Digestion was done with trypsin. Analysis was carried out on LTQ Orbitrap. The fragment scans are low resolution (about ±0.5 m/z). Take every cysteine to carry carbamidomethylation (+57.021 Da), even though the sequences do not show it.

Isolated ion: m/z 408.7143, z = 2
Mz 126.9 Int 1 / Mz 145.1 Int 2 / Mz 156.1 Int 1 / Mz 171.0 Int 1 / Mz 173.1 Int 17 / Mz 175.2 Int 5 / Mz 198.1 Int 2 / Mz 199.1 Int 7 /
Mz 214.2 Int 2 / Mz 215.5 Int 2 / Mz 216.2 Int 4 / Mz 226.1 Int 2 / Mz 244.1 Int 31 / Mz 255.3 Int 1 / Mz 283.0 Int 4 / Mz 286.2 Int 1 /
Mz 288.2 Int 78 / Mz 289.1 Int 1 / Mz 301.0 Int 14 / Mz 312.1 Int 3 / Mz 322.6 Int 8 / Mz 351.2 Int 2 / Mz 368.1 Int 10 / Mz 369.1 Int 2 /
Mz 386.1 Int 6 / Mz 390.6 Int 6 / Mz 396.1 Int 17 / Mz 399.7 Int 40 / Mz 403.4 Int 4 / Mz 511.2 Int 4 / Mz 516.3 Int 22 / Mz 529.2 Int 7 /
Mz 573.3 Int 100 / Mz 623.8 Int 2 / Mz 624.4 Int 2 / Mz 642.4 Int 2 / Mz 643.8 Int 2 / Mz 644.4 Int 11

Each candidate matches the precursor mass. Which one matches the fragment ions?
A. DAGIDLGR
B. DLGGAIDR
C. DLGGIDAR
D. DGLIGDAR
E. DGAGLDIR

Best fit: E

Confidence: 0.99
Assigned peaks:
573.3  y5
288.2  y2
399.7  parent-H2O^2
244.1  b3
516.3  y4
173.1  b2
396.1  b5-H2O
301.0  b4
644.4  y6
322.6  y6^2
529.2  b6
175.2  y1
511.2  b6-H2O
216.2  a3
403.4  y3
283.0  b4-H2O
351.2  y7^2
642.4  b7
624.4  b7-H2O
226.1  b3-H2O